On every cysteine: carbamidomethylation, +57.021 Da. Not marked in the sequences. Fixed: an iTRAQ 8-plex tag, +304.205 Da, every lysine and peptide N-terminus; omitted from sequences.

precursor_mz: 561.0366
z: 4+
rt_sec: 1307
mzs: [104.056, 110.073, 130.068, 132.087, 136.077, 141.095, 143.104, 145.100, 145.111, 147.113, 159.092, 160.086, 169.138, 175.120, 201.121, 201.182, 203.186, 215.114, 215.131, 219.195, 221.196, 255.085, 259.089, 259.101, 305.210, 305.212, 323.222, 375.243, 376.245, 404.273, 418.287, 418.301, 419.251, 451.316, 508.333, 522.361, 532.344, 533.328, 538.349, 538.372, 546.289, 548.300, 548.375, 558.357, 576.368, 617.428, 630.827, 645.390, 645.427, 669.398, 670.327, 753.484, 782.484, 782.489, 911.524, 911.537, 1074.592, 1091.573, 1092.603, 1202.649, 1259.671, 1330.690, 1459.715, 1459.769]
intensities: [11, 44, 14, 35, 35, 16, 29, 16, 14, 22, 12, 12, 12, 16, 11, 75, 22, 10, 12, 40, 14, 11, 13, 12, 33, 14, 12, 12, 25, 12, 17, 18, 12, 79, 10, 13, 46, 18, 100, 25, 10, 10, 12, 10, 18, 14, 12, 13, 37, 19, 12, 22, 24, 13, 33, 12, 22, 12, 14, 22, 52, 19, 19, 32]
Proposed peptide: ARMTM(+15.99)AGFTSTPMSK [about even] / ARM(+15.99)TMAGFTSTPMSK [less likely] / ARMTMAGFTSTPM(+15.99)SK [less likely]
Precursor neutral mass: 2240.117 Da
Ions assigned (top candidate): [(451.316, "y1 +K"), (538.349, "y2 +S"), (669.398, "y3 +M"), (1202.649, "y8"), (1259.671, "y9 +G"), (1330.690, "y10 +A"), (376.245, "b1 +A"), (532.344, "b2 +R"), (1459.715, "y11-H2O"), (645.390, "b3-H2O"), (305.212, "whole tag")]

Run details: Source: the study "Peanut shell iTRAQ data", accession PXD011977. The sample originates from Arachis hypogaea. Experimental condition: run type: fraction series; material: shell; extract: high-pH reversed-phase peptide fraction; itraq channels: mixed treatment conditions. Digestion of the proteins employed trypsin. Instrument used: TripleTOF 5600.